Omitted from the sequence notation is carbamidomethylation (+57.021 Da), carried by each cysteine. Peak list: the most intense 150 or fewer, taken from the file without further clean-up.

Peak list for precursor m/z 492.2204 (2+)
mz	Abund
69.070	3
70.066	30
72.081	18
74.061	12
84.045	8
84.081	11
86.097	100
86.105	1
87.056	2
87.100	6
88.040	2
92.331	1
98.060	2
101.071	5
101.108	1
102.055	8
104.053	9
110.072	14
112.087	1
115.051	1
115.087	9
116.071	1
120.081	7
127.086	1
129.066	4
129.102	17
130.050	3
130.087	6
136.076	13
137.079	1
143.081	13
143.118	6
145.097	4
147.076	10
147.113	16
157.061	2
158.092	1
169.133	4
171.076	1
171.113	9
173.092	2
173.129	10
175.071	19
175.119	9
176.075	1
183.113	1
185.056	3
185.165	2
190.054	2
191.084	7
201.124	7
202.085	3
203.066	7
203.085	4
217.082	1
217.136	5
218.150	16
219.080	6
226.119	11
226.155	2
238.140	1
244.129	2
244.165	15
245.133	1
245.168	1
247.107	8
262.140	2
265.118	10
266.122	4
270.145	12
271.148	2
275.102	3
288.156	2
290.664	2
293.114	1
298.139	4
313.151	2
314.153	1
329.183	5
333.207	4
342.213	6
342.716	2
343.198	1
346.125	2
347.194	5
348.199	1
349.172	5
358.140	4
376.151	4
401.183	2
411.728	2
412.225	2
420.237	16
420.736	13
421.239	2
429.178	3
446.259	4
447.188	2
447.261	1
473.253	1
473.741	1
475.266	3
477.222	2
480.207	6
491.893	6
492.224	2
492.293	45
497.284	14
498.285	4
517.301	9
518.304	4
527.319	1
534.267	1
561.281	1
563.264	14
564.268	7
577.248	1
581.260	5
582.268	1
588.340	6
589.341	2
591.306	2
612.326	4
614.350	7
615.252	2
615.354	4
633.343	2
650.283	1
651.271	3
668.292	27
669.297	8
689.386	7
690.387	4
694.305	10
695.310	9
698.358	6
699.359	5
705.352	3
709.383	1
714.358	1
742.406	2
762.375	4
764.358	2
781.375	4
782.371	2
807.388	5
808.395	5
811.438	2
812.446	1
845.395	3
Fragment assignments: 147.113 y1, 262.140 y2, 349.172 y3, 480.207 y4, 581.260 y5, 668.292 y6, 781.375 y7, 203.066 b2, 129.102 y1-H2O, 130.087 y1-NH3, 244.129 y2-H2O, 650.283 y6-H2O, 651.271 y6-NH3, 185.056 b2-H2O, 298.139 b3-H2O, 88.040 a1, 175.071 a2, 288.156 a3, 492.224 precursor++, 74.061 T immonium, 84.081 K-NH3 immonium, 86.097 L/I immonium, 101.108 K immonium, 104.053 M immonium, 87.100 L/I immonium iso1, 176.075 a2 iso1, 582.268 y5 iso1, 669.297 y6 iso1, 782.371 y7 iso1
Best candidate: DSISTMSDK
Probability correct: 99%
Chemical formula: C38H66N10O18S
Theoretical neutral mass: 982.4277 Da
Matched intensity: 31%
Bond coverage: 7 of 8
Source protein: Motile sperm domain-containing protein 2 (Mospd2, Q9CWP6)
Position in protein: 457-465
Species: Mus musculus
Observed mass: 982.426 Da
Likely co-fragmented peptide: EYTAAVEAK/2 at m/z 491.25, with 218.150 y2, 293.114 b2, 347.194 y3, 446.259 y4, 517.301 y5, 689.386 y7

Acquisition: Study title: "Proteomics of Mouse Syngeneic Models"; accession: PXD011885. Biological source: Mus musculus. The sample: strain: 4T1; tumor type: breast cancer; extract: membrane-enriched fraction. Enzyme: trypsin. Recorded with HCD fragmentation (instrument: Q Exactive).